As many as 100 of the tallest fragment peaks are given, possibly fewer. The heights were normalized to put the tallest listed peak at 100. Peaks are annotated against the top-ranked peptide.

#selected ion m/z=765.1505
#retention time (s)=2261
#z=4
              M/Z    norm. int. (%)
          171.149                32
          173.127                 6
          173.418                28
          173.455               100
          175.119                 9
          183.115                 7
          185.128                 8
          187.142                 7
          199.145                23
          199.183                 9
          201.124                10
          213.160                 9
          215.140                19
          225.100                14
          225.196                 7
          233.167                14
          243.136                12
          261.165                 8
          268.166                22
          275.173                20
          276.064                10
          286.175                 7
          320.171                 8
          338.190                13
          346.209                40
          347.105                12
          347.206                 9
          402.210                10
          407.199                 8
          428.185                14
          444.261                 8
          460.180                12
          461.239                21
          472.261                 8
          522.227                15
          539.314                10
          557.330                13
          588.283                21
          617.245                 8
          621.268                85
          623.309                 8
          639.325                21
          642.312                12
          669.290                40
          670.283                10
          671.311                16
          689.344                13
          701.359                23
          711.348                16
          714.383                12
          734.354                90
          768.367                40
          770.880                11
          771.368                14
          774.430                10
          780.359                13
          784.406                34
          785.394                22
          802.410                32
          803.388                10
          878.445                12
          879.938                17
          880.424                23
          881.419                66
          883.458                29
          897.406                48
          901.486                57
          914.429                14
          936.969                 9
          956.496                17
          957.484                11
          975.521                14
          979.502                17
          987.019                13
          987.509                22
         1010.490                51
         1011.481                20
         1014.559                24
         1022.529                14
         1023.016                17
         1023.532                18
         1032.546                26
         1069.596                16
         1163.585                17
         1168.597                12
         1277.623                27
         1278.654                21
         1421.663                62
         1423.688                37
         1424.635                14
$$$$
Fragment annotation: 185.128: internal AL | 201.124: y2-NH3 | 213.160: internal VL | 215.140: internal LT | 225.100: internal SH | 268.166: internal ALT-H2O | 275.173: y3 | 276.064: internal DC(+57.02) | 286.175: internal ALT | 346.209: y4 | 347.105: internal DC(+57.02)A | 461.239: y5 | 588.283: b5 | 621.268: y6 | 701.359: b6 | 711.348: y13 2+ | 734.354: y7 | 770.880: y14-H2O 2+ | 771.368: y14-NH3 2+ | 784.406: b7-H2O | 785.394: b7-NH3 | 802.410: b7 | 879.938: y16 2+ | 881.419: y8 | 883.458: b8-H2O | 901.486: b8 | 975.521: b18 2+ | 1014.559: b9 | 1022.529: y19 2+ | 1023.532: b19-H2O 2+ | 1032.546: b19 2+ | 1421.663: y13
Ranked matches:
1) IKDC(+57.02)ALTVLATIISHPSENLFIC(+57.02)DAGAK - 99%
PTMs: carbamidomethylation on C4 and carbamidomethylation on C23; Elemental formula: C134H221N35O42S2; Calculated mass: 3056.5675 Da; Explained intensity: 46%; Bond coverage: 15 of 27; Residues whose order the peaks leave open: I1-A5, A10-I12, I13-H15, P16-E18, G26-K28

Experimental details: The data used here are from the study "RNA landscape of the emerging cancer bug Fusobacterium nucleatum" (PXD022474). Source species: Fusobacterium nucleatum subsp. nucleatum ATCC 23726. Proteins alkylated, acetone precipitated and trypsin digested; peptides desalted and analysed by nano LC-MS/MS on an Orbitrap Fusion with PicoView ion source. Conditions of this sample: strain: ATCC 23726. Digestion protease: trypsin. Run on Orbitrap Fusion, fragmented with HCD.